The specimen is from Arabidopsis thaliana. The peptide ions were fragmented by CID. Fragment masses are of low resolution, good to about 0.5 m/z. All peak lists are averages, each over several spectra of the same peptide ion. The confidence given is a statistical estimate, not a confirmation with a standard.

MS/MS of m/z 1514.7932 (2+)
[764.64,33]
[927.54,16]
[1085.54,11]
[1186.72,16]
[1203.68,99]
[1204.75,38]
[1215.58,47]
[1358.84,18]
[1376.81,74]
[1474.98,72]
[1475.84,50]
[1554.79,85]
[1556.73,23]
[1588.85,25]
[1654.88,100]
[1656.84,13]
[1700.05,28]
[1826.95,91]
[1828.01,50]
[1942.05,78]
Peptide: [iTRAQ8plex]-MTTEC[Carbamidomethyl]GTEVQIVGDDLLVTNPK[iTRAQ8plex] (prob. 60%)
Assignments:
* 927.54 = b5
* 1085.54 = b7
* 1186.72 = y8-NH3 or a8
* 1203.68 = y8
* 1204.75 = y8 M+1
* 1358.84 = y10-NH3
* 1474.98 = y11
* 1475.84 = y11 M+1
* 1554.79 = b11